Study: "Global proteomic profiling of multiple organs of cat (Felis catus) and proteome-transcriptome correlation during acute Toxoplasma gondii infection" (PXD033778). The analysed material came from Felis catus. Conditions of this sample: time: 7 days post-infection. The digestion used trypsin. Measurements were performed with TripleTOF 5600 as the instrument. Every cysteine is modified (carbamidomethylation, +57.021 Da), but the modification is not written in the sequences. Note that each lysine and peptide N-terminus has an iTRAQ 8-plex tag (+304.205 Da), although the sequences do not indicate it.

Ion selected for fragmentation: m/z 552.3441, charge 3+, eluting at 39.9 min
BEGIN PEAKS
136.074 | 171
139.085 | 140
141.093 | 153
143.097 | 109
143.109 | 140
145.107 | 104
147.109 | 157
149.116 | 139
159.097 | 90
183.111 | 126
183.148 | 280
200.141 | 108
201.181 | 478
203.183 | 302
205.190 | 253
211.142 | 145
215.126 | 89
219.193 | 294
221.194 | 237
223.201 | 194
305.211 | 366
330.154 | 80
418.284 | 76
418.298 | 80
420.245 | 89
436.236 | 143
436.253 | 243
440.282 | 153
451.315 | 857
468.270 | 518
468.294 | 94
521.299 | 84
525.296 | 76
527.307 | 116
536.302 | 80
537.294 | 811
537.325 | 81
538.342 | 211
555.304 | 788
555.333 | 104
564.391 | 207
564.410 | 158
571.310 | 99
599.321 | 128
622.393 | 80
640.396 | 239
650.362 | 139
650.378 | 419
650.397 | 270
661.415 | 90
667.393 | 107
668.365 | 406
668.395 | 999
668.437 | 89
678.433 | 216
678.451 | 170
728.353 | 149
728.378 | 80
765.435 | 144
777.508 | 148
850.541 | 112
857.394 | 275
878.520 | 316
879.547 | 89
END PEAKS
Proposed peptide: YSLPIVNLK [secure]
Monoisotopic mass: 1654.0279 Da; Precursor error: -10.5 ppm; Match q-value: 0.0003; Protein: Collagen type XV alpha 1 chain (COL15A1, A0ABI7WW93); Organism: Felis catus; Precursor neutral mass: 1654.010 Da
Fragment matches: 136.074 imm. Y, 183.148 internal LP-CO, 211.142 internal LP, 305.211 cleaved tag, 440.282 a1, 451.315 y1, 468.270 b1, 527.307 a2, 537.294 b2-H2O, 555.304 b2, 564.410 y2, 640.396 a3, 650.378 b3-H2O, 661.415 y3-NH3, 668.395 b3, 678.451 y3, 765.435 b4, 777.508 y4, 878.520 b5